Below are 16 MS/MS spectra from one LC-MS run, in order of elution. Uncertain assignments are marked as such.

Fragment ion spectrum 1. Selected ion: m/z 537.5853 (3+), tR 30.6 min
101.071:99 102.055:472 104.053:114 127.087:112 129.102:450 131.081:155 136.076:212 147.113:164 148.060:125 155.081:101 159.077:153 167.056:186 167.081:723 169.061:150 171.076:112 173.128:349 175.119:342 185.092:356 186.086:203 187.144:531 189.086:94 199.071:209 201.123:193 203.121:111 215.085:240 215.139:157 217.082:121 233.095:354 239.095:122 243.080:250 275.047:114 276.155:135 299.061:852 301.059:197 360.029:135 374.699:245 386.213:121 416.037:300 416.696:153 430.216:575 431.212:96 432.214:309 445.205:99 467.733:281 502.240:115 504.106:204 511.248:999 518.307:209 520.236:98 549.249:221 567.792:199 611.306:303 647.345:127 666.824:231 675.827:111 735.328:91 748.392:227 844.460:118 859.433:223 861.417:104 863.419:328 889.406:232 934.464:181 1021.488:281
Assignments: y9²⁺ at 511.25; a1 at 102.06; a2 at 233.10; y1 at 175.12; y7 at 863.42; y7²⁺ at 432.21; y11²⁺ at 611.31; y8²⁺ at 467.73; y9 at 1021.49; b2-H2O at 243.08; y6²⁺ at 374.70; y12-H2O²⁺ at 666.82; y6 at 748.39; y4 at 518.31; y10²⁺ at 567.79; y8 at 934.46; y5 at 647.35; y9-H2O²⁺ at 502.24; imm. M at 104.05; y12²⁺ at 675.83; imm. Q at 101.07
Ranked matches:
1. EMESLSADTESQKR 0.90
Chemical formula: C63H107N19O28S; Share of listed intensity explained: 38%; Backbone bonds with an ion: 10 of 13

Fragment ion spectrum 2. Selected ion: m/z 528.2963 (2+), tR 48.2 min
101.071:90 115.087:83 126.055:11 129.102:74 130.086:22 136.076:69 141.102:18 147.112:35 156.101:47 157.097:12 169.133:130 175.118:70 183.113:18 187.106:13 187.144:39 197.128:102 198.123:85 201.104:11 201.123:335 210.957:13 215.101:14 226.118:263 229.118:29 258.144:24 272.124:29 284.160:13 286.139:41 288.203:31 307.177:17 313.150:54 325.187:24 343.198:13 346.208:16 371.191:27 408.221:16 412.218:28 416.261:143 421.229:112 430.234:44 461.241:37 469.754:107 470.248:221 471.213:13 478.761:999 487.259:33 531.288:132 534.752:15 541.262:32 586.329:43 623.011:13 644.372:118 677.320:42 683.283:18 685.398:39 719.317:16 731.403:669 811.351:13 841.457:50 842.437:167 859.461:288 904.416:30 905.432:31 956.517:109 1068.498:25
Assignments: y8²⁺ at 478.76; y6 at 731.40; SI internal at 201.12; y7 at 859.46; PQ internal at 226.12; y8-NH3²⁺ at 470.25; y7-NH3 at 842.44; y3 at 416.26; y4 at 531.29; a2 at 169.13; y5 at 644.37; y7-H2O²⁺ at 421.23; y8 at 956.52; y8-H2O²⁺ at 469.75; b2 at 197.13; imm. Q at 101.07; PQ-CO internal at 198.12; y1 at 175.12; PQS internal at 313.15; y7-H2O at 841.46; y7²⁺ at 430.23; PQSID internal at 541.26; y2 at 288.20; ID internal at 229.12; b4 at 412.22; b3 at 325.19; SI-H2O internal at 183.11; b3-H2O at 307.18
Ranked matches:
1. VPQSIDQLR 0.99
Chemical formula: C45H78N14O15; Share of listed intensity explained: 82%; Backbone bonds with an ion: 8 of 8

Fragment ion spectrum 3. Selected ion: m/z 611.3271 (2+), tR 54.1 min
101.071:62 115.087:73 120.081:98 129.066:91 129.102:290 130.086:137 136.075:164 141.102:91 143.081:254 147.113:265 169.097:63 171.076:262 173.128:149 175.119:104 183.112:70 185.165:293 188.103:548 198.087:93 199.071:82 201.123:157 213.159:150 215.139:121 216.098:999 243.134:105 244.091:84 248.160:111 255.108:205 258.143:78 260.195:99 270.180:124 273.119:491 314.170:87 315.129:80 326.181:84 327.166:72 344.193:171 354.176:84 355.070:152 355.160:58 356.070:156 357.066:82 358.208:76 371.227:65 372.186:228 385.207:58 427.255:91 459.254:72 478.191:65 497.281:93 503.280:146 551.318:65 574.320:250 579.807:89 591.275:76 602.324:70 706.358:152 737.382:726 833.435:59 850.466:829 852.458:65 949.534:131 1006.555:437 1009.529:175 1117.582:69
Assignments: b2 at 216.10; y7 at 850.47; y6 at 737.38; a2 at 188.10; b3 at 273.12; y9 at 1006.56; VI-CO internal at 185.17; y1-H2O at 129.10; y1 at 147.11; y5 at 574.32; b4 at 372.19; b3-H2O at 255.11; a4 at 344.19; imm. Y at 136.08; VI internal at 213.16; y4 at 503.28; y1-NH3 at 130.09; y8 at 949.53; GVI internal at 270.18; EL-CO internal at 215.14; EL internal at 243.13; y2 at 260.20; b2-H2O at 198.09; NE internal at 244.09; b4-H2O at 354.18; b2-NH3 at 199.07; ANE internal at 315.13; TGV internal at 258.14; prec-H2O²⁺ at 602.32; YANE internal at 478.19; y3-H2O at 371.23; y7-NH3 at 833.44; b4-NH3 at 355.16
Ranked matches:
1. NTGVIYANELK 0.99
Chemical formula: C54H88N14O18; Share of listed intensity explained: 70%; Backbone bonds with an ion: 8 of 10

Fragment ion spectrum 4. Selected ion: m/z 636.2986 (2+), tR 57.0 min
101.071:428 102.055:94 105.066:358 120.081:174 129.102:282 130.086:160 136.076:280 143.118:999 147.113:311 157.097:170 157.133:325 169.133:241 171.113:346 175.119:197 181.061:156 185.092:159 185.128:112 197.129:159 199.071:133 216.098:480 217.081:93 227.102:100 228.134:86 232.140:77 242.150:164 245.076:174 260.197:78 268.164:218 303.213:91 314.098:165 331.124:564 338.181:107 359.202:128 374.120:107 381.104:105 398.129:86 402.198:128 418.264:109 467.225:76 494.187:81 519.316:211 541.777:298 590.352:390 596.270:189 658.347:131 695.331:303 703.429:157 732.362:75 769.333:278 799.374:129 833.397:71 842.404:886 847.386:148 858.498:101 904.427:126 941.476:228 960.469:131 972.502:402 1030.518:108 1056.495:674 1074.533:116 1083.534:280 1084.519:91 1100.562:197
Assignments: y6 at 842.40; y8 at 1056.50; b3 at 331.12; b2 at 216.10; imm. Q at 101.07; y5 at 695.33; imm. Y at 136.08; y7 at 941.48; y1 at 175.12; y4 at 596.27; imm. F at 120.08; b3-NH3 at 314.10; b2-NH3 at 199.07; y2 at 338.18; imm. E at 102.06; y3 at 467.23
Ranked matches:
1. SQDVFVEEYR 0.99
Chemical formula: C56H82N14O20; Share of listed intensity explained: 36%; Backbone bonds with an ion: 8 of 9

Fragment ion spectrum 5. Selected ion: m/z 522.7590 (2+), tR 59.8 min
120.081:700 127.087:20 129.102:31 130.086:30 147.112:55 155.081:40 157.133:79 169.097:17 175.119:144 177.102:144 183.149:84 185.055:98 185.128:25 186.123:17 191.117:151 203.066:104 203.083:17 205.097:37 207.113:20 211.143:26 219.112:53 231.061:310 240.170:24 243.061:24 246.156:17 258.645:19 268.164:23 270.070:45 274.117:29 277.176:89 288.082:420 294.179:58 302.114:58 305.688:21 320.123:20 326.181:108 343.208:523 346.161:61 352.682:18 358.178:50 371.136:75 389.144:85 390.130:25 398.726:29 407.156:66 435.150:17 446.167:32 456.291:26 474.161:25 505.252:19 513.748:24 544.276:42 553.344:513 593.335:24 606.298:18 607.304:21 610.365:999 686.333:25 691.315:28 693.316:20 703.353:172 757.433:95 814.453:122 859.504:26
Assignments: y6 at 610.37; imm. F at 120.08; y3 at 343.21; y5 at 553.34; b3 at 288.08; b2 at 231.06; y1 at 175.12; GF-CO internal at 177.10; y8 at 814.45; y3-NH3 at 326.18; a2 at 203.07; y7 at 757.43; y5²⁺ at 277.18; PI-CO internal at 183.15; a4 at 407.16; b3-H2O at 270.07; GP internal at 155.08; GF internal at 205.10; y4 at 456.29; PI internal at 211.14; b5-H2O at 474.16; y6-NH3 at 593.34; prec-H2O²⁺ at 513.75; GPI internal at 268.16; y6²⁺ at 305.69; GP-CO internal at 127.09; DGF internal at 320.12; y2 at 246.16; PA internal at 169.10; b4 at 435.15
Ranked matches:
1. DDGFGPIPAR 0.99
Chemical formula: C46H69N13O15; Share of listed intensity explained: 76%; Backbone bonds with an ion: 8 of 9

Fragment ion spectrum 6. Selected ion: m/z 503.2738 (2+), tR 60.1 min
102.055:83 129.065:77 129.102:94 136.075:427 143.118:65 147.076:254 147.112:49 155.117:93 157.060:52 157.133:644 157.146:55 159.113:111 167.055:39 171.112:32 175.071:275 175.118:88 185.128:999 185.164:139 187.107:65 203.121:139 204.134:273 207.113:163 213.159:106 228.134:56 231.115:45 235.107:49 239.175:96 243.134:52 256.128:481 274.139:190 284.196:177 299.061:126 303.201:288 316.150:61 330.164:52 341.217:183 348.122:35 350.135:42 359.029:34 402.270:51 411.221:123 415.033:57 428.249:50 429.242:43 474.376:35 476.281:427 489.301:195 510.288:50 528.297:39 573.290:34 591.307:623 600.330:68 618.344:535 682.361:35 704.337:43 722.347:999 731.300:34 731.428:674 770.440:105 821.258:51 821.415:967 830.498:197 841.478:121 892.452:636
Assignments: b2 at 185.13; y6 at 722.35; y7 at 821.42; a2 at 157.13; y8 at 892.45; y5 at 591.31; y4 at 476.28; b3 at 284.20; VM-CO internal at 203.12; y1 at 175.12; AV-CO internal at 143.12; DTL internal at 330.16; VM internal at 231.12; y6-H2O at 704.34; MDT internal at 348.12; AV internal at 171.11
Ranked matches:
1. IAVMDTLSR 0.99
Chemical formula: C42H76N12O14S; Share of listed intensity explained: 48%; Backbone bonds with an ion: 6 of 8

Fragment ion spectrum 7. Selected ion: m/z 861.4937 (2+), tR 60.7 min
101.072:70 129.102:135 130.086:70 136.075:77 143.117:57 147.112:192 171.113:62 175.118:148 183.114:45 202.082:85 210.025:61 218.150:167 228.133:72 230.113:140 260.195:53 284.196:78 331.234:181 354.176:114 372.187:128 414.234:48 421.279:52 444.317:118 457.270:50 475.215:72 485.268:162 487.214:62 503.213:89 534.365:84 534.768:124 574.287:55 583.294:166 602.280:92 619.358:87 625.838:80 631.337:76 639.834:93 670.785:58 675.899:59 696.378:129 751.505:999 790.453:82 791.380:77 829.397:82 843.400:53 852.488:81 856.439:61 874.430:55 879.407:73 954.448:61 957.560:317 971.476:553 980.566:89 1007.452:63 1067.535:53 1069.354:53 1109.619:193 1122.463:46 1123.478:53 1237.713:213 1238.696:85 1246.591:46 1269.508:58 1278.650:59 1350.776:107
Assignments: y7 at 751.51; b9 at 971.48; y11 at 1237.71; y10 at 1109.62; y1 at 147.11; y3 at 331.23; y2 at 218.15; b11²⁺ at 583.29; b5 at 485.27; TQ internal at 230.11; y1-H2O at 129.10; b13²⁺ at 696.38; b4 at 372.19; b10²⁺ at 534.77; y4 at 444.32; b4-H2O at 354.18; b12²⁺ at 639.83; y9 at 980.57; y11²⁺ at 619.36; PPIIL internal at 534.37; y14²⁺ at 790.45; prec-H2O²⁺ at 852.49; imm. Q at 101.07; y1-NH3 at 130.09; KEND internal at 487.21; b9-NH3 at 954.45; b8 at 856.44; b12 at 1278.65; y12²⁺ at 675.90; b11-H2O²⁺ at 574.29; PPII internal at 421.28; ATQL internal at 414.23
Ranked matches:
1. AATQLKENDPPIILAK 0.99
Chemical formula: C77H132N20O24; Share of listed intensity explained: 66%; Backbone bonds with an ion: 13 of 15

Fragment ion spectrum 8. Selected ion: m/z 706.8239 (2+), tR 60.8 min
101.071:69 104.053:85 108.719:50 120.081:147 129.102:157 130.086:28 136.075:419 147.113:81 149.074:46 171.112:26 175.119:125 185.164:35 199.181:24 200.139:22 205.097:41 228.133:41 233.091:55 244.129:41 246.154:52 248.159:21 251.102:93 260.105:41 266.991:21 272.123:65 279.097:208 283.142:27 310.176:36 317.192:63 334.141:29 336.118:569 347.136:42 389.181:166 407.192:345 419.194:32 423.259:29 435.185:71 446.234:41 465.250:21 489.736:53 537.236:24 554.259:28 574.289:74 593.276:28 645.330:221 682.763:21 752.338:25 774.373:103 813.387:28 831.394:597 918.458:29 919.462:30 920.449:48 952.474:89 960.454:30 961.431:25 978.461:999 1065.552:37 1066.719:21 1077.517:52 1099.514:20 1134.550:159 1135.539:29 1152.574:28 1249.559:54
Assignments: y9 at 978.46; y8 at 831.39; b3 at 336.12; imm. Y at 136.08; y8-H2O²⁺ at 407.19; y6 at 645.33; b2 at 279.10; y11 at 1134.55; imm. F at 120.08; y1 at 175.12; y7 at 774.37; a2 at 251.10; y5 at 574.29; b4 at 435.19; imm. Q at 101.07; DGV internal at 272.12; y3 at 317.19; y9²⁺ at 489.74; y2 at 246.15; FG internal at 205.10; y4 at 446.23; DGVF internal at 419.19; y9-H2O at 960.45; FGE internal at 334.14; y8-H2O at 813.39; y9-NH3 at 961.43
Ranked matches:
1. YDGVFGEAQEAAR 0.99
Chemical formula: C61H89N17O22; Share of listed intensity explained: 74%; Backbone bonds with an ion: 11 of 12

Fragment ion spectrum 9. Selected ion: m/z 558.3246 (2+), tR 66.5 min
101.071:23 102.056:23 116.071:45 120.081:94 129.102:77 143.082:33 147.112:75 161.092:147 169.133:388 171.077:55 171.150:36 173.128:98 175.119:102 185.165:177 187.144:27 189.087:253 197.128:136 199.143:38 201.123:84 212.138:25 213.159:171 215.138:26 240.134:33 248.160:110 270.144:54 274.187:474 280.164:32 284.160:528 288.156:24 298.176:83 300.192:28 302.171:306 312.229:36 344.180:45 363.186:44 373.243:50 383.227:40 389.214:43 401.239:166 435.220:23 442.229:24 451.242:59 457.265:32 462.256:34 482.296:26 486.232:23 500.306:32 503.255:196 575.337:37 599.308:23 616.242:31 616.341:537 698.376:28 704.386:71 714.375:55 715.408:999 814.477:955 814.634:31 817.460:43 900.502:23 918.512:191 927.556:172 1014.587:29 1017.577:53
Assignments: y6 at 715.41; y7 at 814.48; y5 at 616.34; b3-H2O at 284.16; y2 at 274.19; b3 at 302.17; b2 at 189.09; y4 at 503.26; IV-CO internal at 185.17; y8 at 927.56; IV internal at 213.16; b4 at 401.24; a2 at 161.09; y1 at 175.12; SI-CO internal at 173.13; SI internal at 201.12; b2-H2O at 171.08; a4 at 373.24; y3 at 389.21; b4-H2O at 383.23; VV internal at 199.14; VV-CO internal at 171.15; IVV internal at 312.23; b5 at 500.31; y9 at 1014.59; SIV internal at 300.19; y6-NH3 at 698.38; b5-H2O at 482.30; VLND internal at 442.23; y4-NH3 at 486.23; y5-NH3 at 599.31
Ranked matches:
1. TSIVVLNDVR 0.99
Chemical formula: C48H86N14O16; Share of listed intensity explained: 74%; Backbone bonds with an ion: 9 of 9

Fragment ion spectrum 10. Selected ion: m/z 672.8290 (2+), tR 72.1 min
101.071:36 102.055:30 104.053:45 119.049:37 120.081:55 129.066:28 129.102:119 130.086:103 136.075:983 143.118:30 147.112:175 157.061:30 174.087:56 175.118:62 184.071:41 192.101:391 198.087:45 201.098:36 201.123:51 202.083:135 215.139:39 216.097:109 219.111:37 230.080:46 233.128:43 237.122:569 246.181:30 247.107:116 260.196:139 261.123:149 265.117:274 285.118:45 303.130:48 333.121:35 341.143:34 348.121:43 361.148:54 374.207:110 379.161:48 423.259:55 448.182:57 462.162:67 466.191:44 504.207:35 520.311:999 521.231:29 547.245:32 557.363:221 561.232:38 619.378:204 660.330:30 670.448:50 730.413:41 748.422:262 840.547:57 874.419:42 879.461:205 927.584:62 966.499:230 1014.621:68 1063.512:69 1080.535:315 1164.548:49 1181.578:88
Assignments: y4 at 520.31; imm. Y at 136.08; a2 at 237.12; y9 at 1080.54; b2 at 265.12; y6 at 748.42; y8 at 966.50; y7 at 879.46; y5 at 619.38; y1 at 147.11; PY internal at 261.12; y2 at 260.20; NS internal at 202.08; y1-H2O at 129.10; b2-H2O at 247.11; PYL internal at 374.21; TN internal at 216.10; y1-NH3 at 130.09; y10 at 1181.58; y9-NH3 at 1063.51; NSME internal at 462.16; b4-H2O at 448.18; NS-CO internal at 174.09; y3 at 423.26; b3-H2O at 361.15; y10-NH3 at 1164.55; TNS internal at 303.13; b3 at 379.16; imm. M at 104.05; TN-H2O internal at 198.09; TNS-H2O internal at 285.12; b4 at 466.19; PY-CO internal at 233.13; SME internal at 348.12; NS-H2O internal at 184.07; y6-H2O at 730.41; NSM internal at 333.12; imm. E at 102.06
Ranked matches:
1. YTNSMEVPYLK 0.99
Chemical formula: C61H93N13O19S; Share of listed intensity explained: 79%; Backbone bonds with an ion: 10 of 10

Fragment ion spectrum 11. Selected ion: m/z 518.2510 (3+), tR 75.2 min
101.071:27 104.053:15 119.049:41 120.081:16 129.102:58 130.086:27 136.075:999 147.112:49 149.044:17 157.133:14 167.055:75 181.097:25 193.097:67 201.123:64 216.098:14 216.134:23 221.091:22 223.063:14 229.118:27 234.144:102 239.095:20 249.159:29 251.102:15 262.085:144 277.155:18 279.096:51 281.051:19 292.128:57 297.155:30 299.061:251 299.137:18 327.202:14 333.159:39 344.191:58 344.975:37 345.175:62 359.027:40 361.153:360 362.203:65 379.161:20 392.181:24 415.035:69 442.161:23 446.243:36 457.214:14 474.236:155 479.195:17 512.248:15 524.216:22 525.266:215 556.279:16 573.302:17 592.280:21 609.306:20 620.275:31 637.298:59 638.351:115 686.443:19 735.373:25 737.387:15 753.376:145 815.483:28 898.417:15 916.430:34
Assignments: imm. Y at 136.08; b3 at 361.15; y4 at 525.27; b4 at 474.24; y6 at 753.38; b2 at 262.09; y5 at 638.35; y2 at 234.14; y3 at 362.20; DL-CO internal at 201.12; y3-NH3 at 345.18; b5 at 637.30; y1-H2O at 129.10; y3-H2O at 344.19; YQ internal at 292.13; YD internal at 279.10; y1 at 147.11; a3 at 333.16; a4 at 446.24; y7 at 916.43; b5-NH3 at 620.28; b3-CH4SO at 297.16; IY-CO internal at 249.16; y1-NH3 at 130.09; imm. Q at 101.07; DL internal at 229.12; y6-H2O at 735.37; YDL internal at 392.18; YYD internal at 442.16; y2-H2O at 216.13; a5 at 609.31; YQS internal at 379.16; IY internal at 277.16; b5-CH4SO at 573.30; prec-H2O³⁺ at 512.25; YD-CO internal at 251.10; imm. M at 104.05; b4-NH3 at 457.21; NVI internal at 327.20; QS internal at 216.10
Ranked matches:
1. M[Oxidation]NVIYYDLYQSK 0.99
Chemical formula: C71H105N15O22S; Share of listed intensity explained: 79%; Backbone bonds with an ion: 10 of 11

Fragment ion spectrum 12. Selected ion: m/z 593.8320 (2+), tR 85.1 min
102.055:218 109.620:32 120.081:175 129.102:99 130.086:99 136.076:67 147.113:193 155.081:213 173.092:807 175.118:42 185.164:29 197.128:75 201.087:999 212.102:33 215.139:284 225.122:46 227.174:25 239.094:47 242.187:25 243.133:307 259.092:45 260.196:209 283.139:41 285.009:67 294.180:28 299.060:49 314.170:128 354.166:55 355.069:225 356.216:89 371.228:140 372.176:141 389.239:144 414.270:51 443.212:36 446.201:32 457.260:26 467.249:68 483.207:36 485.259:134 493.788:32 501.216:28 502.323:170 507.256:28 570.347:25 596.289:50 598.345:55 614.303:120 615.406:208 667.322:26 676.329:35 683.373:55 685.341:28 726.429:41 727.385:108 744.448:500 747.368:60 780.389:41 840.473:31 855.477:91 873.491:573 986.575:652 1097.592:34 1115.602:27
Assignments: b2 at 201.09; a2 at 173.09; y8 at 986.58; y7 at 873.49; y6 at 744.45; EL internal at 243.13; EL-CO internal at 215.14; imm. E at 102.06; y2 at 260.20; y5 at 615.41; y1 at 147.11; y4 at 502.32; y3 at 389.24; ELE internal at 372.18; y3-H2O at 371.23; LEEL internal at 485.26; b3 at 314.17; y1-NH3 at 130.09; y1-H2O at 129.10; y7-H2O at 855.48; ELL internal at 356.22; ELE-H2O internal at 354.17; EL-H2O internal at 225.12; EE internal at 259.09; b4 at 443.21; y8²⁺ at 493.79; ELEE internal at 501.22; b6 at 685.34; b6-H2O at 667.32; LL internal at 227.17; y2-H2O at 242.19
Ranked matches:
1. AELEELLEIK 0.99
Chemical formula: C53H91N11O19; Share of listed intensity explained: 76%; Backbone bonds with an ion: 8 of 9

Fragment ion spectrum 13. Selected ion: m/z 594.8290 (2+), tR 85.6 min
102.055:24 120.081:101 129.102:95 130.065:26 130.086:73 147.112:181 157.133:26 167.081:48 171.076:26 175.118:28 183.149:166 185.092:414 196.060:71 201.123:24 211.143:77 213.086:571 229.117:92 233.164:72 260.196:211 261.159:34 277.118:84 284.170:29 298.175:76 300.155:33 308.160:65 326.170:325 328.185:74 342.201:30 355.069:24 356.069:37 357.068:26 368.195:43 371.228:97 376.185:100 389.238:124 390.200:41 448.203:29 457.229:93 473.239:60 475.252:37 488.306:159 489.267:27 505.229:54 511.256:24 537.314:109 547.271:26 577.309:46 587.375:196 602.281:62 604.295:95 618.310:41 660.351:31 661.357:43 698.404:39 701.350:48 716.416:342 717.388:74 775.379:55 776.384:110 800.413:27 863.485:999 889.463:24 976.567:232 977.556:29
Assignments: y7 at 863.49; b2 at 213.09; a2 at 185.09; y6 at 716.42; b3 at 326.17; y8 at 976.57; y2 at 260.20; y5 at 587.38; y1 at 147.11; PI-CO internal at 183.15; y4 at 488.31; y3 at 389.24; y9²⁺ at 537.31; imm. F at 120.08; FEV internal at 376.19; y3-H2O at 371.23; y1-H2O at 129.10; EVVE internal at 457.23; EV internal at 229.12; FE internal at 277.12; PI internal at 211.14; a3 at 298.18; EVV internal at 328.19; y1-NH3 at 130.09; IF-CO internal at 233.16; b3-H2O at 308.16; b5 at 602.28; b4 at 473.24; b6 at 701.35; IFE internal at 390.20; y6-H2O at 698.40; FEVV internal at 475.25; IF internal at 261.16; VEI internal at 342.20; IFEV internal at 489.27; b7 at 800.41; imm. E at 102.06; EV-CO internal at 201.12
Ranked matches:
1. DPIFEVVEIK 0.99
Chemical formula: C56H89N11O17; Share of listed intensity explained: 84%; Backbone bonds with an ion: 9 of 9

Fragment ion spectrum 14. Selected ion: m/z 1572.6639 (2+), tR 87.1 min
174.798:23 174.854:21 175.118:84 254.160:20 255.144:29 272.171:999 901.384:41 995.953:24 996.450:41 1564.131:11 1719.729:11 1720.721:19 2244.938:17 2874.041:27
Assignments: y2 at 272.17; y1 at 175.12; y17²⁺ M+1 at 996.45; y7 at 901.38; y2-NH3 at 255.14; y17²⁺ at 995.95; y2-H2O at 254.16; prec-NH3²⁺ at 1564.13
Ranked matches:
1. [Acetyl]-AEFEYGGGGEDLSGTRPFESDYMGYDPR 0.60

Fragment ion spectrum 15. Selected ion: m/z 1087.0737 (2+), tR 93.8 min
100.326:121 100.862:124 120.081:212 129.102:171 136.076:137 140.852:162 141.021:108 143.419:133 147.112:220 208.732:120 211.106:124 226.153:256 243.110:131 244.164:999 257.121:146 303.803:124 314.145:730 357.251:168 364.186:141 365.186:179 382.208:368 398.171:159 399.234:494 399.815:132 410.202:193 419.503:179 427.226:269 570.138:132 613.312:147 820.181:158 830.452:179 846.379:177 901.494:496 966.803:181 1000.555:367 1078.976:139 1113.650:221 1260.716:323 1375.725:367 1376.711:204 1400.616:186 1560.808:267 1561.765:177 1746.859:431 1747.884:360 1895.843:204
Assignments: y2 at 244.16; b4 at 314.15; y9 at 901.49; a5 at 399.23; y13 at 1375.73; y10 at 1000.56; y12 at 1260.72; b5 at 427.23; y15 at 1560.81; y2-H2O at 226.15; y11 at 1113.65; y1 at 147.11; imm. F at 120.08; b5-NH3 at 410.20; y8 at 830.45; y1-H2O at 129.10; y3 at 357.25; b6 at 613.31; b3 at 257.12; ANG internal at 243.11
Ranked matches:
1. AANGIWNADFIVAGDTISIPK 0.99
Chemical formula: C99H153N25O30; Share of listed intensity explained: 58%; Backbone bonds with an ion: 13 of 20

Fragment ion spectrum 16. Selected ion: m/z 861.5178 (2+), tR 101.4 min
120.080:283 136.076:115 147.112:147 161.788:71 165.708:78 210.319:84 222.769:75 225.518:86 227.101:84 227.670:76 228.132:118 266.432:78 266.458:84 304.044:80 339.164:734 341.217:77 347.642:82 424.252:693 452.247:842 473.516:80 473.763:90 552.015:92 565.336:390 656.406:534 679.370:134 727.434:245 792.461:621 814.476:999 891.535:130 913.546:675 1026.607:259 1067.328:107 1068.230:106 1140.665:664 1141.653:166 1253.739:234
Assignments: y8 at 814.48; b4-NH3 at 452.25; b3-NH3 at 339.16; y9 at 913.55; y11 at 1140.67; b7-NH3 at 792.46; y6 at 656.41; b5-NH3 at 565.34; y10 at 1026.61; y7 at 727.43; y12 at 1253.74; b6-NH3 at 679.37; b8-NH3 at 891.54; IN internal at 228.13; INI internal at 341.22
Ranked matches:
1. QINIINLVSAPASILR 0.90
Chemical formula: C77H136N22O22; Share of listed intensity explained: 71%; Backbone bonds with an ion: 7 of 15

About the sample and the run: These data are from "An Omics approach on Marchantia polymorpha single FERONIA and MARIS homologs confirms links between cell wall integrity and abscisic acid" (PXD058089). Source species: Marchantia polymorpha. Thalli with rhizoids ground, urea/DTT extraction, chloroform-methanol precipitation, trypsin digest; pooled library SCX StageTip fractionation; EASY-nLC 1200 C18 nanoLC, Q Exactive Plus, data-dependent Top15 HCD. Conditions of this sample: run type: fraction series; material: thallus with rhizoids; pooled conditions: Tak-1, Tak-2, Mpfer-1, Mpmri-1; extract: strong cation exchange fractionation; fraction: SCX fraction 5. Enzyme: trypsin. Data were collected with HCD fragmentation on Q Exactive Plus.